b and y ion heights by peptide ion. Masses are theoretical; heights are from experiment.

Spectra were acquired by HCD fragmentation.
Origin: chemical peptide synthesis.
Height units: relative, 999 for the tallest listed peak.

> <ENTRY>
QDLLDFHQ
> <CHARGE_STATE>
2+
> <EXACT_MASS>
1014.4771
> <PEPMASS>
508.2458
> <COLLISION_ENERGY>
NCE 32
MZ | relative abundance | label
147.076 | 240 | y1
244.093 | 300 | b2
284.135 | 749 | y2
330.161 | 30 | y5++
357.177 | 160 | b3
386.703 | 10 | y6++
431.204 | 609 | y3
435.211 | 110 | b7++
546.231 | 999 | y4
585.288 | 10 | b5
659.315 | 569 | y5
772.399 | 230 | y6
869.415 | 30 | b7
887.426 | 110 | y7

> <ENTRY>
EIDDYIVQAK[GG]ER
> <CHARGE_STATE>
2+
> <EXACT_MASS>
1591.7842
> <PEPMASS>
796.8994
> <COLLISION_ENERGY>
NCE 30
MZ | relative abundance | label
175.119 | 50 | y1
243.134 | 60 | b2
304.162 | 60 | y2
358.161 | 20 | b3
473.188 | 120 | b4
546.299 | 130 | y3
560.809 | 10 | y8++
617.337 | 290 | y4
636.251 | 180 | b5
675.836 | 20 | y10++
745.395 | 589 | y5
749.335 | 50 | b6
844.464 | 999 | y6
848.404 | 20 | b7
957.548 | 519 | y7
1120.611 | 150 | y8
1235.638 | 90 | y9
1350.665 | 210 | y10

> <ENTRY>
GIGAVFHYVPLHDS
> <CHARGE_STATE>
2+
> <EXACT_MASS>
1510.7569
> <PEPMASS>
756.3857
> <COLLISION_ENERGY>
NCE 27
MZ | relative abundance | label
171.113 | 50 | b2
221.077 | 20 | y2
228.134 | 130 | b3
299.171 | 210 | b4
358.136 | 659 | y3
398.240 | 110 | b5
471.220 | 60 | y4
484.235 | 70 | y8++
521.279 | 40 | b10++
545.308 | 50 | b6
557.769 | 120 | y9++
568.273 | 999 | y5
577.821 | 10 | b11++
607.304 | 90 | y10++
642.822 | 50 | y11++
646.351 | 420 | b12++
667.341 | 150 | y6
671.333 | 230 | y12++
682.367 | 170 | b7
703.864 | 500 | b13++
727.875 | 20 | y13++
830.404 | 130 | y7
845.430 | 210 | b8
944.499 | 619 | b9
967.463 | 170 | y8
1041.552 | 30 | b10
1114.532 | 200 | y9
1154.636 | 420 | b11
1213.600 | 50 | y10
1341.659 | 40 | y12

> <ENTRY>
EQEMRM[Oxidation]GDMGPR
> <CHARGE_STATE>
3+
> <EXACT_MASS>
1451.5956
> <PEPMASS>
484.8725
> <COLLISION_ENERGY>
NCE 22
MZ | relative abundance | label
230.620 | 50 | y4++
258.108 | 40 | b2
272.172 | 50 | y2
329.193 | 300 | y3
390.162 | 30 | y7++
460.234 | 370 | y4
468.213 | 779 | y8++
533.733 | 599 | y9++
575.261 | 70 | y5
598.254 | 999 | y10++
632.282 | 120 | y6
662.284 | 50 | y11++
779.317 | 40 | y7

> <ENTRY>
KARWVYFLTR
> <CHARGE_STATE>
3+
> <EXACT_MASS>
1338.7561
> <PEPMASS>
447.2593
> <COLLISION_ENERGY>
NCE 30
MZ | relative abundance | label
175.119 | 220 | y1
195.129 | 10 | y3++
268.663 | 40 | y4++
271.664 | 30 | b4++
276.167 | 250 | y2
321.198 | 110 | b5++
350.195 | 30 | y5++
389.251 | 659 | y3
402.729 | 70 | b6++
476.264 | 50 | b7++
536.319 | 899 | y4
542.320 | 30 | b4
570.819 | 120 | y8++
606.338 | 999 | y9++
641.388 | 110 | b5
699.382 | 370 | y5
798.451 | 20 | y6
804.452 | 50 | b6
951.520 | 20 | b7
984.530 | 20 | y7

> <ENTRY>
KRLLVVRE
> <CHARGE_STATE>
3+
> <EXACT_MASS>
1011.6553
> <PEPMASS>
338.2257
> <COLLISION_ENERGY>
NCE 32
MZ | relative abundance | label
148.060 | 10 | y1
199.647 | 20 | b3++
285.203 | 40 | b2
304.162 | 200 | y2
398.287 | 40 | b3
403.230 | 999 | y3
442.787 | 140 | y7++
502.298 | 789 | y4
511.371 | 80 | b4
610.440 | 20 | b5
615.382 | 100 | y5
728.466 | 30 | y6

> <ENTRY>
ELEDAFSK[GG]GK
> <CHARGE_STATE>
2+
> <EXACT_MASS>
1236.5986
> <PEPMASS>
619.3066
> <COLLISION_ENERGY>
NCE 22
MZ | relative abundance | label
147.113 | 40 | y1
204.134 | 290 | y2
243.134 | 420 | b2
372.177 | 160 | b3
433.722 | 50 | y7++
446.272 | 190 | y3
487.203 | 90 | b4
498.243 | 320 | y8++
533.304 | 809 | y4
554.785 | 180 | y9++
558.241 | 180 | b5
680.373 | 999 | y5
705.309 | 140 | b6
751.410 | 500 | y6
792.341 | 50 | b7
866.437 | 859 | y7
995.479 | 909 | y8
1034.479 | 100 | b8

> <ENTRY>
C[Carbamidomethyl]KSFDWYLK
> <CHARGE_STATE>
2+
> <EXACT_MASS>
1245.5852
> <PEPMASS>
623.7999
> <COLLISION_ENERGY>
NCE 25
MZ | relative abundance | label
147.113 | 220 | y1
260.197 | 150 | y2
289.133 | 310 | b2
376.165 | 90 | b3
423.260 | 70 | y3
494.205 | 30 | b7++
523.233 | 30 | b4
543.785 | 140 | y8++
550.747 | 10 | b8++
609.340 | 360 | y4
638.260 | 250 | b5
724.366 | 90 | y5
824.340 | 70 | b6
871.435 | 170 | y6
958.467 | 999 | y7
987.403 | 170 | b7
1086.562 | 10 | y8
1100.487 | 190 | b8

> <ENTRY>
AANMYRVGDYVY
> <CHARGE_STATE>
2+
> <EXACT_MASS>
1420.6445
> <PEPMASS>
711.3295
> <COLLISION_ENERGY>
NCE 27
MZ | relative abundance | label
143.081 | 70 | b2
182.081 | 380 | y1
257.124 | 160 | b3
281.150 | 170 | y2
388.165 | 30 | b4
489.727 | 120 | b9++
551.228 | 10 | b5
571.258 | 170 | b10++
620.793 | 30 | b11++
707.329 | 120 | b6
715.330 | 10 | y6
806.398 | 90 | b7
863.419 | 40 | b8
871.431 | 100 | y7
978.446 | 569 | b9
1034.494 | 230 | y8
1141.510 | 999 | b10
1165.535 | 100 | y9
1240.578 | 360 | b11
1279.578 | 70 | y10

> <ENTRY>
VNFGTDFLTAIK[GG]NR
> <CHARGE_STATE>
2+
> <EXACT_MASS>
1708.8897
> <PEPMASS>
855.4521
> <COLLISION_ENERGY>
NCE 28
MZ | relative abundance | label
175.119 | 60 | y1
214.119 | 420 | b2
289.162 | 160 | y2
361.187 | 100 | b3
418.208 | 40 | b4
519.256 | 30 | b5
531.300 | 450 | y3
634.283 | 70 | b6
644.384 | 350 | y4
646.852 | 20 | y10++
675.362 | 50 | y11++
715.421 | 490 | y5
748.896 | 360 | y12++
781.352 | 60 | b7
805.918 | 100 | y13++
816.469 | 999 | y6
894.436 | 50 | b8
929.553 | 559 | y7
995.483 | 20 | b9
1066.520 | 40 | b10
1076.621 | 390 | y8
1179.604 | 30 | b11
1191.648 | 370 | y9
1292.696 | 190 | y10
1349.717 | 380 | y11
1421.742 | 10 | b12
1496.786 | 140 | y12

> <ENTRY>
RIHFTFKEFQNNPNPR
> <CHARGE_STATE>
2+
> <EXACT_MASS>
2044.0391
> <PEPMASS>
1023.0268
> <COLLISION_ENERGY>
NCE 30
MZ | relative abundance | label
270.192 | 285 | b2
272.172 | 999 | y2
483.267 | 856 | y4
597.310 | 285 | y5
839.412 | 285 | y7
887.445 | 571 | b14++
888.434 | 285 | y14++
930.531 | 285 | b7
935.971 | 285 | b15++
944.976 | 571 | y15++
986.480 | 999 | y8
1059.573 | 856 | b8
1243.618 | 428 | y10
1491.734 | 285 | y12
1562.786 | 428 | b12

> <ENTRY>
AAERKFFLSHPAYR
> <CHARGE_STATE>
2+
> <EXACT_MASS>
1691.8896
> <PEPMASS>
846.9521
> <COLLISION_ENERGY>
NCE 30
MZ | relative abundance | label
175.119 | 999 | y1
428.225 | 666 | b4
506.272 | 666 | y4
678.365 | 333 | b12++
711.394 | 999 | y11++
990.516 | 333 | y8
1137.584 | 666 | y9
1187.632 | 666 | b10
1265.679 | 333 | y10

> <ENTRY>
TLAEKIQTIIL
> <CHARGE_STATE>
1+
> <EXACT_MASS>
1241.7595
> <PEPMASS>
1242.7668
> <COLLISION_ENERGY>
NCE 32
MZ | relative abundance | label
215.139 | 270 | b2
286.176 | 280 | b3
415.219 | 440 | b4
543.314 | 350 | b5
656.398 | 999 | b6
784.456 | 390 | b7
828.555 | 40 | y7
885.504 | 240 | b8
998.588 | 230 | b9
1111.672 | 90 | b10